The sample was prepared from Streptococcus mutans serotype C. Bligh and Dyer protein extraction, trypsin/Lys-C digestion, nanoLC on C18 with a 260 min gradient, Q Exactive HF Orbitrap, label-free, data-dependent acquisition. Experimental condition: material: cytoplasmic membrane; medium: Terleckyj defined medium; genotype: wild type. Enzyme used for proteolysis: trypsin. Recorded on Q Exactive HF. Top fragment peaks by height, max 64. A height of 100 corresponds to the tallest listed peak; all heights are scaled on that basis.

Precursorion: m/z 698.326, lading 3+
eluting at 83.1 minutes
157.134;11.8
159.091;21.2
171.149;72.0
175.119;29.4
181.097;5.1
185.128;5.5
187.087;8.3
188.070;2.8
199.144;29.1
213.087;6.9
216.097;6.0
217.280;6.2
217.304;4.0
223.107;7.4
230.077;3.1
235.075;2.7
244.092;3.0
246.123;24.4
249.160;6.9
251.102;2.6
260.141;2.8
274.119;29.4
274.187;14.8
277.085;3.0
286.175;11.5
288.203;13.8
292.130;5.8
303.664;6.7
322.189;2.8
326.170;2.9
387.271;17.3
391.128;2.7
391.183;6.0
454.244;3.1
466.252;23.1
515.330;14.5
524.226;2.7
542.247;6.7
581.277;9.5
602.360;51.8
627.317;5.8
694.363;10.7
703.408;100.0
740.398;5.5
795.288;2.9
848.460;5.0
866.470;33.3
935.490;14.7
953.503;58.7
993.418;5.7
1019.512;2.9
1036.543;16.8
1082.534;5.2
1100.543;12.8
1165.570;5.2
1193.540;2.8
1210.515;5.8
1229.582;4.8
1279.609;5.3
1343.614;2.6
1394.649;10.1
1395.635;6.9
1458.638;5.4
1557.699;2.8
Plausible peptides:
1) VVSWYDNEM(ox)SYTSQLVR: firm
Formula: C92H137N23O31S | Monoisotopic mass: 2091.9572 Da | Intensity explained: 75% | Protein's organism: Streptococcus mutans
Fragment ions:
mz,ion
175.119,y1
274.187,y2
387.271,y3
515.330,y4
602.360,y5
703.408,y6
866.470,y7
953.503,y8
1100.543,y9
1229.582,y10
1343.614,y11
1458.638,y12
199.144,b2
286.175,b3
848.460,y7-H2O
935.490,y8-H2O
1036.543,y9-CH4SO
1082.534,y9-H2O
1394.649,y12-CH4SO
454.244,b4-H2O
171.149,a2
216.097,internal-SQ
223.107,internal-SY-CO
230.077,internal-DN
235.075,internal-M(ox)S
244.092,internal-NE
246.123,internal-SW-CO
251.102,internal-SY
274.119,internal-SW
277.085,internal-EM(ox)
391.128,internal-NEM(ox)
159.091,immonium W
Further peaks fit a co-eluting peptide: ALHDNFSIKEGLM(ox)TTIHAYTGDQMVLDGPHR [z=5] - b2 185.128, b3 322.189, y4 466.252, y5 581.277, y6 694.363